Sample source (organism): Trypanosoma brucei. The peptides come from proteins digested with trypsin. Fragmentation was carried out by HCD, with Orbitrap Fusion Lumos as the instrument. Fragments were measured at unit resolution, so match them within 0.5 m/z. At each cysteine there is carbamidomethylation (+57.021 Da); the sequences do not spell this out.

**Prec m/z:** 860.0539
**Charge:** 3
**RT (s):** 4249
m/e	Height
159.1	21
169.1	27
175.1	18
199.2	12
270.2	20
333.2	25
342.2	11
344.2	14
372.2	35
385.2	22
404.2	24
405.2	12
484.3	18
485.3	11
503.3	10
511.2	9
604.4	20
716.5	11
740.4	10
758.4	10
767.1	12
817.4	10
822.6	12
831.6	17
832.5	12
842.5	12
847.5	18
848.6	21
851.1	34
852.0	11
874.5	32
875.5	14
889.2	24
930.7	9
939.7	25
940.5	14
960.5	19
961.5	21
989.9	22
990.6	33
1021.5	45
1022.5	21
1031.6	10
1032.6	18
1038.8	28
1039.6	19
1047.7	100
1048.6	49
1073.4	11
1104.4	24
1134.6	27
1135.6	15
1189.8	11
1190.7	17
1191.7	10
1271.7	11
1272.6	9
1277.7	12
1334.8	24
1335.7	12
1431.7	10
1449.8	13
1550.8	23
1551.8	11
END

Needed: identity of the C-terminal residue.
R, that is, arginine.

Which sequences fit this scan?
[Gln->pyro-Glu]-QFLIDTTDETCHLFGGFEHGDR
Posterior probability: 0.99
Runners-up: nothing close

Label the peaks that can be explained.
| m/z | ion |
|---|---|
| 175.1 | y1+ |
| 484.3 | y4+ |
| 817.4 | y7+ |
| 874.5 | y8+ |
| 1021.5 | y9+ |
| 1134.6 | y10+ |
| 1271.7 | y11+ |
| 1431.7 | y12+ |
| 716.5 | y12++ |
| 767.1 | y13++ |
| 831.6 | y14++ |
| 889.2 | y15++ |
| 939.7 | y16++ |
| 989.9 | y17++ |
| 1047.7 | y18++ |
| 1104.4 | y19++ |
| 372.2 | b3+ |
| 822.6 | y14-H2O++ |
| 344.2 | a3+ |
| 875.5 | y8+ isotope |
| 1022.5 | y9+ isotope |
| 1135.6 | y10+ isotope |
| 1272.6 | y11+ isotope |

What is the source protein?
Uncharacterized protein (Tb08.5H5.480, Q57UJ2), residues 626 to 647.

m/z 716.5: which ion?
Identity of m/z 716.5: y12++ - the last 12 residues (CHLFGGFEHGDR), charge 2+.

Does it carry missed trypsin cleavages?
None were missed.

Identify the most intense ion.
At m/z 1047.7: y18++, corresponding to the last 18 residues (DTTDETCHLFGGFEHGDR), charge 2+.